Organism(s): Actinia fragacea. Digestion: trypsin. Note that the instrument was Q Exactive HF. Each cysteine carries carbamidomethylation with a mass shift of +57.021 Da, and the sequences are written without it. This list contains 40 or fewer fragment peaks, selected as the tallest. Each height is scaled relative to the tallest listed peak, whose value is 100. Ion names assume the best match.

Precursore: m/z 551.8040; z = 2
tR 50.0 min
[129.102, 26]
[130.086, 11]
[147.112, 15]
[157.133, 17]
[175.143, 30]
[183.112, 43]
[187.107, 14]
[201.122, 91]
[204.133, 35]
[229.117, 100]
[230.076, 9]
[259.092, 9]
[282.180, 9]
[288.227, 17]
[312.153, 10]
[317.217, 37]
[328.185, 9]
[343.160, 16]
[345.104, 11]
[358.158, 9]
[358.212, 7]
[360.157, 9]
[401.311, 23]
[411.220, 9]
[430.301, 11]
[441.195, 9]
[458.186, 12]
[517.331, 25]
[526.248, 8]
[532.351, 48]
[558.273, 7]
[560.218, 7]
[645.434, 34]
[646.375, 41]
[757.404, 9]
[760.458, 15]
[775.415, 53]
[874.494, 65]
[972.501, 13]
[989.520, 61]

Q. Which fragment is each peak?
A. y1-H2O (129.102) | y1-NH3 (130.086) | y1 (147.112) | y2-NH3 (187.107) | a2 (201.122) | y2 (204.133) | b2 (229.117) | internal EE (259.092) | y3 (317.217) | b3 (328.185) | internal VEE (358.158) | y4 (430.301) | y5 (517.331) | y6 (646.375) | y7-H2O (757.404) | y7 (775.415) | y8 (874.494) | y9 (989.520)

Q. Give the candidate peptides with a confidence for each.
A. LDVEESLLGK (0.99)